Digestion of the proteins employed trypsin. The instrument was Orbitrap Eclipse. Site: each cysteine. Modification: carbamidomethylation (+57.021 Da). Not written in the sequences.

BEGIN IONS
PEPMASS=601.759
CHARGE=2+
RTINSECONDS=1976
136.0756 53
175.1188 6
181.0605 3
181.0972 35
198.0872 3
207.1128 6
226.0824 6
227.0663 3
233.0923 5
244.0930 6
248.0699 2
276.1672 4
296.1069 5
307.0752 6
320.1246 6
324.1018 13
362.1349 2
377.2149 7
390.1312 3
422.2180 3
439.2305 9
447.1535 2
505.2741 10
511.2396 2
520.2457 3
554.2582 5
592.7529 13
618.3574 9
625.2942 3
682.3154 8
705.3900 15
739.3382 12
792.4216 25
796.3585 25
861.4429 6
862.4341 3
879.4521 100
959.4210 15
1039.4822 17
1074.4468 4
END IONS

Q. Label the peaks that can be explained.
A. 175.12 y1 +R, 276.17 y2 +T, 439.23 y3 +Y, 554.26 y4 +D, 625.29 y5 +A, 682.32 y6 +G, 739.34 y7 +G, 796.36 y8 +G, 959.42 y9 +Y, 1074.45 y10 +D, 244.09 b2 +QD, 226.08 b2-H2O, 227.07 b2-NH3, 390.13 b3-NH3, 447.15 b4-NH3, 592.75 prec-H2O++, 136.08 imm(Y)

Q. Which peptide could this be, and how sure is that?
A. QDYGGGADYTR
Posterior probability: 0.99
Another precursor seems to contribute: YCSSSLQTTR (2+, m/z 601.78): 324.10 b2, 377.21 y3, 505.27 y4, 618.36 y5, 705.39 y6, 792.42 y7, 879.45 y8, 1039.48 y9